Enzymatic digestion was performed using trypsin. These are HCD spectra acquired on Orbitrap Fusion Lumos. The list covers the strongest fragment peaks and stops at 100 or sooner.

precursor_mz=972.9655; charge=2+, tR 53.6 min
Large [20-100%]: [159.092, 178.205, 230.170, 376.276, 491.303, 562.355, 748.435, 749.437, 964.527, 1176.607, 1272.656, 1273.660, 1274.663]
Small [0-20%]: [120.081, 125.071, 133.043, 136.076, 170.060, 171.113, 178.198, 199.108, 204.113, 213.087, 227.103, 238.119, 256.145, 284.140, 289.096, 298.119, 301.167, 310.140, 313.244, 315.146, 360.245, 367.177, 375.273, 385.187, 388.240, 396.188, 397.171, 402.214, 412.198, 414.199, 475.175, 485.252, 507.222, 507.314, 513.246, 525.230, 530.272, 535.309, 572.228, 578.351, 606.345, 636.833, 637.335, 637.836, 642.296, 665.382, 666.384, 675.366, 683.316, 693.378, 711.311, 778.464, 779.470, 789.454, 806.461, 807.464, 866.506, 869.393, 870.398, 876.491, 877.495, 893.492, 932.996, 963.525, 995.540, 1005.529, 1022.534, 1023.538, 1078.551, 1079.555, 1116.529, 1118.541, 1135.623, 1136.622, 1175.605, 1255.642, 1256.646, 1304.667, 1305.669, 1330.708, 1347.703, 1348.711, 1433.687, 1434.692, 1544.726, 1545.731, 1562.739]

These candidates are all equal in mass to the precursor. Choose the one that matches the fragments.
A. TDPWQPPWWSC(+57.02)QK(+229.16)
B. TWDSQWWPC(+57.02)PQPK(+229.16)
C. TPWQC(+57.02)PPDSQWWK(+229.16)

The answer is C.

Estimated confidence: 99%
What each peak is: 133.043 Imm-C(cam); 159.092 Imm-W; 171.113 a2; 199.108 b2; 230.170 tag ion; 310.140 PPD internal; 367.177 b3-H2O; 376.276 y1; 385.187 b3; 397.171 PPDS internal; 412.198 PWQ internal; 475.175 WQC(+57.02) internal; 485.252 a4; 513.246 b4; 525.230 PPDSQ internal; 562.355 y2; 572.228 PWQC(+57.02) internal; 636.833 y8++; 637.335 y8++ isotope; 637.836 y8++ 2nd isotope; 711.311 PPDSQW internal; 748.435 y3; 876.491 y4; 963.525 y5; 1078.551 y6; 1175.605 y7; 1255.642 y8-NH3; 1256.646 y8-NH3 isotope; 1272.656 y8